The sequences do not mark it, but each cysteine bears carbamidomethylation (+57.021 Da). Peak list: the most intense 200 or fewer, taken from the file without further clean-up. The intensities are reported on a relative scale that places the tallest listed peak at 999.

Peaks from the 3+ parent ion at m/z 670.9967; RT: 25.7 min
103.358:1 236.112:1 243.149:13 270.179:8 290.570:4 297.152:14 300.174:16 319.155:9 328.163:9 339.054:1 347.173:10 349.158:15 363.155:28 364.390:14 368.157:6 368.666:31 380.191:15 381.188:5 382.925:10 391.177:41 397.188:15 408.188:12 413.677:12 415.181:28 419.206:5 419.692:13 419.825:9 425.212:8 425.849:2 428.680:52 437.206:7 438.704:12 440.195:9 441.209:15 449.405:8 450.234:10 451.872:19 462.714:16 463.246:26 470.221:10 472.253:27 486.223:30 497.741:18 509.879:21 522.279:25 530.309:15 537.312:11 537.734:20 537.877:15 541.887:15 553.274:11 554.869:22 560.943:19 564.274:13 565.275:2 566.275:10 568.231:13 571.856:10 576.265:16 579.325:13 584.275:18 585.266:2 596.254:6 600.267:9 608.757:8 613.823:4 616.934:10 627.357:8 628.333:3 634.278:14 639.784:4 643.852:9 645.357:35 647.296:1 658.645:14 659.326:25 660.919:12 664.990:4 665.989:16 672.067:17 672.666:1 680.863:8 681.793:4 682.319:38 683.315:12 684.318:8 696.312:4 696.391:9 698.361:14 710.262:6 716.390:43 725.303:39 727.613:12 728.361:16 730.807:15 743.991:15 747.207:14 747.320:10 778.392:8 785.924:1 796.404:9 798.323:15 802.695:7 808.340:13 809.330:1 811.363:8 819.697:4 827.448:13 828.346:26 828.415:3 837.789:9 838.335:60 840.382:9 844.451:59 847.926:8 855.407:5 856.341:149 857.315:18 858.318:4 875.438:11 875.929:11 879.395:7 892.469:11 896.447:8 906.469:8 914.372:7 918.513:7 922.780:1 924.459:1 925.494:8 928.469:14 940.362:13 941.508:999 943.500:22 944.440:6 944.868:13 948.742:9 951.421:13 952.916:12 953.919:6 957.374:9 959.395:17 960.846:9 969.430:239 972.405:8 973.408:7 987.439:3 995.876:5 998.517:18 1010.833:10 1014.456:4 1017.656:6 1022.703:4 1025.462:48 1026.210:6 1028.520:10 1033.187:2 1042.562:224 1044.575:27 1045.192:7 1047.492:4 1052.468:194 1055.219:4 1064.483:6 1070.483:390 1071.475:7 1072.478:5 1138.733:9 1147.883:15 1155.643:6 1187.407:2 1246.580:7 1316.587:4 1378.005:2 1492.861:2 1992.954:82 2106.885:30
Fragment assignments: {"328.163": "int(QAQ)", "363.155": "b_6(2+)", "380.191": "b_3", "419.206": "b_4-H2O", "425.212": "int(PQAQ)", "428.680": "b_7(2+)", "437.206": "b_4", "553.274": "int(PQAQQ)", "584.275": "b_10(2+)", "627.357": "y_5-H2O", "628.333": "y_5-NH3", "639.784": "b_11-NH3(2+)", "643.852": "y_11(2+)", "645.357": "y_5", "664.990": "prec-H2O(3+)", "682.319": "int(PQAQQE)", "716.390": "y_6", "725.303": "b_6", "828.346": "a_7", "838.335": "b_7-H2O", "844.451": "y_7", "856.341": "b_7", "875.929": "y_15-H2O(2+)", "941.508": "y_8", "951.421": "b_8-H2O", "969.430": "b_8", "1042.562": "y_9", "1052.468": "b_9-H2O", "1070.483": "b_9", "1155.643": "y_10"}
Best candidate: ELHGQCMITPQAQQEIK (99%)
Modifications: only the fixed ones; Molecular formula: C84H139N25O28S2; Calculated mass: 2009.9663 Da; Intensity explained: 61%; Bond coverage: 9 of 16; Measured neutral mass: 2009.968 Da; Residues whose order the peaks leave open: E1-H3, Q5-C6, Q13-K17

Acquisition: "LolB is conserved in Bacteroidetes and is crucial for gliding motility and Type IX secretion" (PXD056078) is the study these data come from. The biological source of the sample is Flavobacterium johnsoniae. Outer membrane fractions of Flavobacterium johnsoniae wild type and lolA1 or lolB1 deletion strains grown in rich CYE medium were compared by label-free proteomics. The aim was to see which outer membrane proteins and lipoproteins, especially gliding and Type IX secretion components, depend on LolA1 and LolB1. Enzyme used for proteolysis: trypsin. Measured on timsTOF Pro.